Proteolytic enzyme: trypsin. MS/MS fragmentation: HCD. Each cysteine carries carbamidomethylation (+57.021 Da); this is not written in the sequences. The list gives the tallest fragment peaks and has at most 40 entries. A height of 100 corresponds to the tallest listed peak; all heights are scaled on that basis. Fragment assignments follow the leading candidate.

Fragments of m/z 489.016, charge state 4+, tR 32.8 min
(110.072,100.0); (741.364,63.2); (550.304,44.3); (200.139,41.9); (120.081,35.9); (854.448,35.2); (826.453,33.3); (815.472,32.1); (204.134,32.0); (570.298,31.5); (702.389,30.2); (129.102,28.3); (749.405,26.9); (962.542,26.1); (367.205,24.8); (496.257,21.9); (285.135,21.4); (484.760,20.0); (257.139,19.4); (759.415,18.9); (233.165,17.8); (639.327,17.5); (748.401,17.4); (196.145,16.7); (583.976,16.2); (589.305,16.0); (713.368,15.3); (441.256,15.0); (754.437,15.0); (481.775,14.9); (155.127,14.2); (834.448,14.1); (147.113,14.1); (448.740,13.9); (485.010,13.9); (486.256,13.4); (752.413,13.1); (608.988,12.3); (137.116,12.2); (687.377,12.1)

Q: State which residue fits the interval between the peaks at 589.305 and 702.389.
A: The gap amounts to 113.084; the matching residue is leucine or isoleucine (L/I) at residue mass 113.084.

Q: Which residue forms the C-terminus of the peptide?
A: Lysine, symbol K.

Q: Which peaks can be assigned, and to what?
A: Imm-H 110.07; b7 741.36; y9^2+ 550.30; Imm-F 120.08; b8 854.45; a8 826.45; y7 815.47; y2 204.13; b5 570.30; y6 702.39; y1-H2O 129.10; y8 962.54; y9^3+ 367.21; b9^2+ 496.26; int. HF 285.14; p-NH3^4+ 484.76; int. HF-CO 257.14; b15^3+ 583.98; y5 589.31; a7 713.37; b4 441.26; y8^2+ 481.78; y1 147.11; p-NH3^4+ 13C 485.01

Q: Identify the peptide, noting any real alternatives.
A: IRNGENGIHFLLNRDGK (confidence 0.99)

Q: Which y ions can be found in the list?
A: y1, y2, y5, y6, y7, y8 and y9.